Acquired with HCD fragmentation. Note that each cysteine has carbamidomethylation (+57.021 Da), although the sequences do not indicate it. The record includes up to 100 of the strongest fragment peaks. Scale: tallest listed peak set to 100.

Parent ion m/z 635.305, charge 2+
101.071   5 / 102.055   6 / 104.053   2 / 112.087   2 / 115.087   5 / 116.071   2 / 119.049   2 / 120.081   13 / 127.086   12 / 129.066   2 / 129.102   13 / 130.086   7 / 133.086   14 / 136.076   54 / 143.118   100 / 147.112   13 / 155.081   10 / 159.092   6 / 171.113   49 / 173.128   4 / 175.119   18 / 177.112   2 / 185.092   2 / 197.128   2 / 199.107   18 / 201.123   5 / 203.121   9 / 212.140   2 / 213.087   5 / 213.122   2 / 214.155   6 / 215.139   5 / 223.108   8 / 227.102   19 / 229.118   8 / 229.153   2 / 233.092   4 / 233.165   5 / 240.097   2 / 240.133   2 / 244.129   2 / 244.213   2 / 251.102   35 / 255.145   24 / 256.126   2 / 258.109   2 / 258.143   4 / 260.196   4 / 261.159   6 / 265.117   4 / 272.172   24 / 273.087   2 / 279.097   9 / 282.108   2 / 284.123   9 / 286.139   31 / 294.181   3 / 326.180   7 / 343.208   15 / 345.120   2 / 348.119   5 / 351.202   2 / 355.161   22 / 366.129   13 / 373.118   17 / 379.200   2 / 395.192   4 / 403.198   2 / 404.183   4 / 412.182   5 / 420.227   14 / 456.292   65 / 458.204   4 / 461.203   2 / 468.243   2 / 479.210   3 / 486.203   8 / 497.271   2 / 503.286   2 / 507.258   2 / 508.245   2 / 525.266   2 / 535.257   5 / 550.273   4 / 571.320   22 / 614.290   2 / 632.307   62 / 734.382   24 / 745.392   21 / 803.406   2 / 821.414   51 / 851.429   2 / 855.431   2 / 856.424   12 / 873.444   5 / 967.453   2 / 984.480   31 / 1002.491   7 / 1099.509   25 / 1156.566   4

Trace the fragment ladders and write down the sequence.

For precursor m/z 635.305 and charge 2+: neutral mass 1268.595 Da.

Here is the y series, read from the C-terminus and starting from water plus a proton (19.018):
y1 175.119: +156.101 = R
y2 272.172: +97.053 = P
y3 343.208: +71.036 = A
y4 456.292: +113.084 = L/I
y5 571.320: +115.028 = D
y6 734.382: +163.062 = Y
y7 821.414: +87.032 = S
y8 984.480: +163.066 = Y
y9 1099.509: +115.029 = D
Beyond the last y ion, up to the whole peptide (MH+): 170.09 = possibly A + V, or G + L/I

b series (read from the N-terminus; start 1.007, a proton):
b2 171.113: +170.106 = possibly A + V, or G + L/I
b3 286.139: +115.026 = D

Putting the steps together: {170.106}DYSYDLAPR. This is not a full sequence. Any L could be I.

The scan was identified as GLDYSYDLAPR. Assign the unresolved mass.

170.106: GL, 170.106 by calculation
The peptide's calculated mass is 1268.604 Da.

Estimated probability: 90%
Fragment assignments:
112.087  immonium R-17
136.076  immonium Y
143.118  a2
171.113  b2
175.119  y1
201.123  LD-28 internal
223.108  YS-28 internal
229.118  LD internal
233.092  YS-18 internal
251.102  YS internal
255.145  y2-17
258.143  a3
272.172  y2
279.097  DY internal
286.139  b3
326.180  y3-17
343.208  y3
348.119  DYS-18 internal
366.129  DYS internal
456.292  y4
479.210  LDYS internal
571.320  y5
734.382  y6
803.406  y7-18
821.414  y7
967.453  y8-17
984.480  y8
1099.509  y9